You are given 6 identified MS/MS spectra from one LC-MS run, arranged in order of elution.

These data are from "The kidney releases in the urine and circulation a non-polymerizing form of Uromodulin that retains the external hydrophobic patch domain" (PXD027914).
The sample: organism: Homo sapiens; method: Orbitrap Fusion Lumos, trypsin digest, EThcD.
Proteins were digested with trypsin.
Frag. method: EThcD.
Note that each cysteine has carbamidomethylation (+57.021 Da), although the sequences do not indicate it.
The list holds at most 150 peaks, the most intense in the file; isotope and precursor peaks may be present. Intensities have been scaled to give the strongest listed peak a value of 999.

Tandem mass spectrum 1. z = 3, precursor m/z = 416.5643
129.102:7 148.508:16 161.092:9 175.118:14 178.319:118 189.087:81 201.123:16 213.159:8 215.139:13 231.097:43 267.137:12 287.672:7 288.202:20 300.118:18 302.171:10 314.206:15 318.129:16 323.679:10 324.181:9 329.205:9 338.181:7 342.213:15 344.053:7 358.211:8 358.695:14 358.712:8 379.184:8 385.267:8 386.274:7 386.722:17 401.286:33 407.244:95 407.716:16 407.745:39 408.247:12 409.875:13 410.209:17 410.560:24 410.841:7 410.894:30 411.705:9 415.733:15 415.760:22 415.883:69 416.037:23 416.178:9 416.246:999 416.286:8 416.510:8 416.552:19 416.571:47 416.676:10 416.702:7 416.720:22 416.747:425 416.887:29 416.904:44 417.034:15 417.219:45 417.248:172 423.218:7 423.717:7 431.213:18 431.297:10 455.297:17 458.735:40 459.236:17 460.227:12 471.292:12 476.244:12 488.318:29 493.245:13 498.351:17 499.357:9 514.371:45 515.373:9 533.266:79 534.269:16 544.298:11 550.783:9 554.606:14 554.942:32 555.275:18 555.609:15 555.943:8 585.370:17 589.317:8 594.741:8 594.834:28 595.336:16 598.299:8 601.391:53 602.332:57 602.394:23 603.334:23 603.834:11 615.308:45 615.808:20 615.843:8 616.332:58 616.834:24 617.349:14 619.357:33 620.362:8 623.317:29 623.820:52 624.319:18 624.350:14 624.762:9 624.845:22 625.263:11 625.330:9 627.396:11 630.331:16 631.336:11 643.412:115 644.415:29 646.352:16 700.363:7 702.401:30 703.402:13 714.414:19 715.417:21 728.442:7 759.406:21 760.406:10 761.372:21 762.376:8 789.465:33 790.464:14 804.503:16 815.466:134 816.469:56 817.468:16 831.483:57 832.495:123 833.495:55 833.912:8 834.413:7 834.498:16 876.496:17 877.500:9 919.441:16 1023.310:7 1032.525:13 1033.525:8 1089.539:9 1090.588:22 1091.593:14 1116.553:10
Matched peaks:
175.12: y1 +R
476.24: y4 +SDV
533.27: y5 +G
267.14: y5²⁺
646.35: y6 +L
323.68: y6²⁺
834.41: y8 +GM
460.23: z4
630.33: z6 +LG
761.37: z7 +M
919.44: z9 +TG
1032.53: z10 +L
471.29: b5
715.42: b7 +ML
358.21: b7²⁺
386.72: b8²⁺ +G
431.30: c4
488.32: c5 +G
789.47: c8 +MLG
876.50: c9 +S
1090.59: c11 +DV
631.34: z6+H
762.38: z7+H
410.56: precursor-H2O³⁺
410.89: precursor-H2O³⁺ iso1
534.27: y5 iso1
790.46: c8 iso1
877.50: c9 iso1
1033.53: z10 iso1
1091.59: c11 iso1
Proposed sequence: KALTGMLGSDVR - confident
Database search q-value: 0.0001
Neutral mass: 1246.671 Da
Order not shown by the fragments: K1-A2, D10-V11

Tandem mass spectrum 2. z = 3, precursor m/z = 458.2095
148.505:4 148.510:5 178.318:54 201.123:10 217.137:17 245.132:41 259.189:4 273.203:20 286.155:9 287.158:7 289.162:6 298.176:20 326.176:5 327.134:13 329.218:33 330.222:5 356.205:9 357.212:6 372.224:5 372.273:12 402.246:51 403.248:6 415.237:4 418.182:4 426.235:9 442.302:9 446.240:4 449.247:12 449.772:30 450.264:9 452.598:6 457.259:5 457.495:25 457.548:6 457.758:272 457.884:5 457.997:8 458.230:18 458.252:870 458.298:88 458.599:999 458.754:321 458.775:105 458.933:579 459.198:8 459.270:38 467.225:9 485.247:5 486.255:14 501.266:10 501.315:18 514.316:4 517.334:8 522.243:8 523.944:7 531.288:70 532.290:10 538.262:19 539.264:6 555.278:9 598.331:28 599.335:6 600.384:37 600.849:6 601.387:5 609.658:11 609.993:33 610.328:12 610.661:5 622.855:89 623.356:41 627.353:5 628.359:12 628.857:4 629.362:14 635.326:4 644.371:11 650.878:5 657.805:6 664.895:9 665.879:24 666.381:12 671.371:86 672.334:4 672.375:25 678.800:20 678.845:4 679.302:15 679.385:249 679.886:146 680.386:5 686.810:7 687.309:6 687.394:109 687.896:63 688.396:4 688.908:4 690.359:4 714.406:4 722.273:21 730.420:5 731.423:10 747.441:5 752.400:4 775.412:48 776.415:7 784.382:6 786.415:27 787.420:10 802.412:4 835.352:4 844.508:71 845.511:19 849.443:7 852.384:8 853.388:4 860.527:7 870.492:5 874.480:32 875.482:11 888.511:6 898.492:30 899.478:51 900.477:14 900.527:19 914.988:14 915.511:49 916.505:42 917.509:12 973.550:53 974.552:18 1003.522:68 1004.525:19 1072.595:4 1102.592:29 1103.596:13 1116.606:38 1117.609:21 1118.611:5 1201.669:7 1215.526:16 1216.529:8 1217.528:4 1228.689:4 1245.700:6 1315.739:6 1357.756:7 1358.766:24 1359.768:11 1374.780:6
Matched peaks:
467.23: y3 +EYR
538.26: y4 +A
326.18: y5²⁺ +I
522.24: z4
635.33: z5 +I
722.27: b6
835.35: b7 +I
418.18: b7²⁺
289.16: c2 +RD
852.38: c7
1215.53: c10 +AEY
686.81: precursor²⁺
539.26: y4 iso1
687.31: precursor²⁺ iso1
853.39: c7 iso1
1216.53: c10 iso1
1217.53: c10 iso2
Proposed sequence: RDDGYDIAEYR - probable
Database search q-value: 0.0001
Neutral mass: 1371.607 Da
Order not shown by the fragments: R1-D2, D3-D6, E9-Y10
Likely also present: RVEELMVELKK/3 at m/z 458.60, with y4 517.33, y6 747.44, y7 860.53, y9 1118.61

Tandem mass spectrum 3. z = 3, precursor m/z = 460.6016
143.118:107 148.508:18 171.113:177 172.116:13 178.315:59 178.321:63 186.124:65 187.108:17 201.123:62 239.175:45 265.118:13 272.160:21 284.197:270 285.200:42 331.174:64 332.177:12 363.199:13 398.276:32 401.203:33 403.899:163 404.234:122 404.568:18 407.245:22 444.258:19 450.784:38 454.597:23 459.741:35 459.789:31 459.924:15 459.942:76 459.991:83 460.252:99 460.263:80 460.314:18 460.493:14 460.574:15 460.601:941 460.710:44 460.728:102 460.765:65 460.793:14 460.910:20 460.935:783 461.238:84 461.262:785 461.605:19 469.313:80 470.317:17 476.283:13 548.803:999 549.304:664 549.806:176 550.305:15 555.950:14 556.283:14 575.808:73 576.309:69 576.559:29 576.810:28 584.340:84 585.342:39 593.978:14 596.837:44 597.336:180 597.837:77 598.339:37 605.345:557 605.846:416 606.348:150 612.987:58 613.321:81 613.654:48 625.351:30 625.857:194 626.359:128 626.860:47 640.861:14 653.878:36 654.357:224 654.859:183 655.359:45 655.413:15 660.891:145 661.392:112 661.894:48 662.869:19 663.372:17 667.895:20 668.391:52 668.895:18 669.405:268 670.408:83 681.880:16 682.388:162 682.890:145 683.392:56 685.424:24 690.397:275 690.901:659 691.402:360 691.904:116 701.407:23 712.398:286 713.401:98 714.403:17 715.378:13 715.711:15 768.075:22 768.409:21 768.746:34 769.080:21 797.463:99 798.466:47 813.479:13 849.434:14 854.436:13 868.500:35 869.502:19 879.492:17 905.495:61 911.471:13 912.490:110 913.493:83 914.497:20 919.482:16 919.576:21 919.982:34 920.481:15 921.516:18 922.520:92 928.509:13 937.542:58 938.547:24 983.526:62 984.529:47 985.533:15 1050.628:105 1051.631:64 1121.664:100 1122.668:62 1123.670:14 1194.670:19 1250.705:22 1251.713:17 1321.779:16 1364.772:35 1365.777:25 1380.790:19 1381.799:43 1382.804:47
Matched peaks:
685.42: y6
813.48: y7 +Q
407.25: y7²⁺
928.51: y8 +D
548.80: y10²⁺ +PA
605.35: y11²⁺ +L
403.90: y11³⁺
331.17: z3 +AEK
444.26: z4 +L
797.46: z7 +QKP
912.49: z8 +D
983.53: z9 +A
597.34: z11²⁺ +LP
653.88: z12²⁺ +L
171.11: b2 +GL
284.20: b3 +L
398.28: c4
469.31: c5 +A
584.34: c6 +D
712.40: c7 +Q
937.54: c9 +KP
1050.63: c10 +L
1121.66: c11 +A
1250.71: c12 +E
625.86: c12²⁺
596.84: y11-NH3²⁺
670.41: z6+H
798.47: z7+H
913.49: z8+H
984.53: z9+H
1194.67: z11+H
143.12: a2
454.60: precursor-H2O³⁺
460.60: precursor³⁺
690.40: precursor²⁺
172.12: b2 iso1
285.20: b3 iso1
332.18: z3 iso1
404.23: y11³⁺ iso1
404.57: y11³⁺ iso2
470.32: c5 iso1
549.30: y10²⁺ iso1
549.81: y10²⁺ iso2
550.31: y10²⁺ iso3
585.34: c6 iso1
597.84: z11²⁺ iso1
598.34: z11²⁺ iso2
605.85: y11²⁺ iso1
606.35: y11²⁺ iso2
626.36: c12²⁺ iso1
626.86: c12²⁺ iso2
713.40: c7 iso1
714.40: c7 iso2
914.50: z8+H iso1
938.55: c9 iso1
985.53: z9+H iso1
1051.63: c10 iso1
1122.67: c11 iso1
1123.67: c11 iso2
1251.71: c12 iso1
Proposed sequence: GLLPADQKPLAEK - confident
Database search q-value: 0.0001
Neutral mass: 1378.783 Da
Order not shown by the fragments: K8-P9

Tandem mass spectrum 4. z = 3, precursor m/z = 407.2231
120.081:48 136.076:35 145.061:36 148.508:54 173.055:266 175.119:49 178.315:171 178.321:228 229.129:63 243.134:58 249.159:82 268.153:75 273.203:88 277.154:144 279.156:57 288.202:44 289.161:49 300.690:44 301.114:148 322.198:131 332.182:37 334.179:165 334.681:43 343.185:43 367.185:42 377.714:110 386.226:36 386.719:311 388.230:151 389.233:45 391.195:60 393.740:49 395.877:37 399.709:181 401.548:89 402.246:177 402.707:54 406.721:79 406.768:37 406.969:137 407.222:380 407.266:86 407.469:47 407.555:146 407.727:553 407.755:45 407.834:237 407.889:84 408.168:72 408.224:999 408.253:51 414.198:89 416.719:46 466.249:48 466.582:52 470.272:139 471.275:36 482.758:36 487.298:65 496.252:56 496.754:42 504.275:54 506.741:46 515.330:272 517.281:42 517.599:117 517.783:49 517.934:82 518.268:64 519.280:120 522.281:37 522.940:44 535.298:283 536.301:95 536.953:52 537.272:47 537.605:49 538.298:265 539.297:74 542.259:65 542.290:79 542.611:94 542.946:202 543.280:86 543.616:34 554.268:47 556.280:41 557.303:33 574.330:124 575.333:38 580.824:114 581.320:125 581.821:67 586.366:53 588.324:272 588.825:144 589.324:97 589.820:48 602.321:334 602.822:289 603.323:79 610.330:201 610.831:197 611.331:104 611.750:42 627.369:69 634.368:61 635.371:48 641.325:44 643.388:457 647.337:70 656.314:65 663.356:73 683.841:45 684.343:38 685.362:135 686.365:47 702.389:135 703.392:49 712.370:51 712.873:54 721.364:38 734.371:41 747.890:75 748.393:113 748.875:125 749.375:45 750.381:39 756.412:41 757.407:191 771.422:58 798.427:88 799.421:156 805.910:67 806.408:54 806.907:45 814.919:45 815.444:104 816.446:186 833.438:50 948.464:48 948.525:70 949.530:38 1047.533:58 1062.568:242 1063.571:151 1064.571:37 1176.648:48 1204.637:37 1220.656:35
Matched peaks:
175.12: y1 +R
289.16: y2 +N
388.23: y3 +V
535.30: y4 +F
268.15: y4²⁺
663.36: y5 +Q
332.18: y5²⁺
519.28: z4
647.34: z5 +Q
734.37: z6 +S
833.44: z7 +V
948.46: z8 +D
1047.53: z9 +V
470.27: b4
557.30: b5 +S
279.16: b5²⁺
685.36: b6 +Q
343.19: b6²⁺
416.72: b7²⁺ +F
466.25: b8²⁺ +V
273.20: c2 +RV
487.30: c4 +DV
574.33: c5 +S
702.39: c6 +Q
948.53: c8 +FV
1062.57: c9 +N
367.19: y6-NH3²⁺
120.08: b2-NH3²⁺
334.18: b6-H2O²⁺
401.55: precursor-NH3³⁺
407.22: precursor³⁺
610.33: precursor²⁺
334.68: b6-H2O²⁺ iso1
389.23: y3 iso1
407.56: precursor³⁺ iso1
471.28: b4 iso1
536.30: y4 iso1
575.33: c5 iso1
610.83: precursor²⁺ iso1
611.33: precursor²⁺ iso2
686.37: b6 iso1
703.39: c6 iso1
949.53: c8 iso1
1063.57: c9 iso1
1064.57: c9 iso2
Proposed sequence: RVDVSQFVNR - confident
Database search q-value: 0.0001
Neutral mass: 1218.647 Da
Order not shown by the fragments: none

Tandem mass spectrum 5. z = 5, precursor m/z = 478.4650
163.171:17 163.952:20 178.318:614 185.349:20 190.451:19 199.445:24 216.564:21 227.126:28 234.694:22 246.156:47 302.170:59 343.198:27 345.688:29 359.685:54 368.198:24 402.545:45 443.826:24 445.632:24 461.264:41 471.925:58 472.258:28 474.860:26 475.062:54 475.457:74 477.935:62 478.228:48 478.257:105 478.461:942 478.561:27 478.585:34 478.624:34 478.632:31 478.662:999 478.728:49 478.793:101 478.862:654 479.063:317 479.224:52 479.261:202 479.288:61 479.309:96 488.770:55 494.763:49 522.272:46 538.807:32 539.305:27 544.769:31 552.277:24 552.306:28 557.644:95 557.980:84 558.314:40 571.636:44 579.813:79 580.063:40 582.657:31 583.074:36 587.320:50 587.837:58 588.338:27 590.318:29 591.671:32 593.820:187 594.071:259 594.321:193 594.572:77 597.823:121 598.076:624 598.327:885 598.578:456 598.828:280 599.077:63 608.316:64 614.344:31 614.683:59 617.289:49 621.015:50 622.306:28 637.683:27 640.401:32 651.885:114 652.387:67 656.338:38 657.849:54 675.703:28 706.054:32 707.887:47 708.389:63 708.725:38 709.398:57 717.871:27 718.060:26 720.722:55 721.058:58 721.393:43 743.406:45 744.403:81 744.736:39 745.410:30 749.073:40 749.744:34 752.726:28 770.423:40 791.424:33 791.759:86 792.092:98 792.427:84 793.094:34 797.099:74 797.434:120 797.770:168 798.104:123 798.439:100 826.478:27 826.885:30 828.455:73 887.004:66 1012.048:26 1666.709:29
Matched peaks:
246.16: y2 +AR
494.76: y8²⁺
552.28: y9²⁺ +D
557.64: y15³⁺
614.34: y17³⁺ +GI
708.39: y20³⁺ +PGQ
617.29: z5
608.32: z10²⁺
657.85: z11²⁺ +V
471.93: z12³⁺ +V
552.31: z15³⁺ +GLA
359.69: b7²⁺
622.31: c6
368.20: c7²⁺ +I
488.77: c10²⁺ +GLA
651.89: c13²⁺ +VVK
887.00: c17²⁺
1012.05: c19²⁺ +SY
720.72: c20³⁺ +H
744.40: c21³⁺ +A
474.86: precursor-H2O⁵⁺
478.46: precursor⁵⁺
597.82: precursor⁴⁺
343.20: VKD internal
472.26: z12³⁺ iso1
475.06: precursor-H2O⁵⁺ iso1
557.98: y15³⁺ iso1
558.31: y15³⁺ iso2
614.68: y17³⁺ iso1
652.39: c13²⁺ iso1
708.73: y20³⁺ iso1
721.06: c20³⁺ iso1
721.39: c20³⁺ iso2
744.74: c21³⁺ iso1
Proposed sequence: QHPGQGIGLAVVKDIIESYHAR - probable
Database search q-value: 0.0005
Neutral mass: 2387.289 Da
Order not shown by the fragments: Q1-H2, P3-Q5, G8-A10, I15-E17, S18-Y19

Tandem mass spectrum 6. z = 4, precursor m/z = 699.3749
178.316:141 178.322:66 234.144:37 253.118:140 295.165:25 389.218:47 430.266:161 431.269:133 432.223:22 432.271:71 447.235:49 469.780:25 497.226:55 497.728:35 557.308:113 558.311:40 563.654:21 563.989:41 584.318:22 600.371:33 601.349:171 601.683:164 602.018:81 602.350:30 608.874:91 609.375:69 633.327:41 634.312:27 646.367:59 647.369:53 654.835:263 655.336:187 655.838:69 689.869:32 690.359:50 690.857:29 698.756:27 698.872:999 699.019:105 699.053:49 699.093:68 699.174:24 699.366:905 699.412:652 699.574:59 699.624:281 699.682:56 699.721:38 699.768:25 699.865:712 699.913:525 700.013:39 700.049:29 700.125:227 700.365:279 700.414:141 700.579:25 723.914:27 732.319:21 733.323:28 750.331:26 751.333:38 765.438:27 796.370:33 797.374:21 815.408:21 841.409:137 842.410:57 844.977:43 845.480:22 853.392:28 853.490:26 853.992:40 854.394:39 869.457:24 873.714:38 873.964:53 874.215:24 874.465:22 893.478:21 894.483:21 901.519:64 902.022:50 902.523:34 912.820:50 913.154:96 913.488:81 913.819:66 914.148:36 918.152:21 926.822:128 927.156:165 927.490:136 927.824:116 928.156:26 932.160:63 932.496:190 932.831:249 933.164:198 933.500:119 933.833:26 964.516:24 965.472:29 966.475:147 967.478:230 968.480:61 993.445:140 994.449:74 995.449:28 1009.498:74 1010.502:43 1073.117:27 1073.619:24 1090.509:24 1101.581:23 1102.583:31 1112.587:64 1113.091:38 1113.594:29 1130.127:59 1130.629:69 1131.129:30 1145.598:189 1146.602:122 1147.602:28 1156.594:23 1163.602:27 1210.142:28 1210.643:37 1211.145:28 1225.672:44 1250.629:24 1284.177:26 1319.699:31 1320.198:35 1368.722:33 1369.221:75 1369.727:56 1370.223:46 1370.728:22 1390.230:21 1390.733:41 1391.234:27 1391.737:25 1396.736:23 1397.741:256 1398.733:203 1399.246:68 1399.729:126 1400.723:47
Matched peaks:
993.45: y8
497.23: y8²⁺
1090.51: z9
1112.59: z19²⁺
844.98: b15²⁺
563.65: b15³⁺
901.52: b16²⁺ +L
601.35: b16³⁺
469.78: c8²⁺
853.49: c15²⁺
1130.13: c20²⁺
1210.14: c21²⁺ +C
932.16: precursor³⁺
1397.74: precursor²⁺
497.73: y8²⁺ iso1
563.99: b15³⁺ iso1
601.68: b16³⁺ iso1
602.02: b16³⁺ iso2
602.35: b16³⁺ iso3
845.48: b15²⁺ iso1
853.99: c15²⁺ iso1
902.02: b16²⁺ iso1
902.52: b16²⁺ iso2
932.50: precursor³⁺ iso1
932.83: precursor³⁺ iso2
933.16: precursor³⁺ iso3
994.45: y8 iso1
995.45: y8 iso2
1113.09: z19²⁺ iso1
1113.59: z19²⁺ iso2
1130.63: c20²⁺ iso1
1131.13: c20²⁺ iso2
1210.64: c21²⁺ iso1
1211.15: c21²⁺ iso2
Proposed sequence: RVDPSRPLLPPAELFLPVEDCFAR - probable
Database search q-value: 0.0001
Neutral mass: 2793.470 Da
Order not shown by the fragments: R1-S5, R6-L8, L9-F15, P17-D20, F22-R24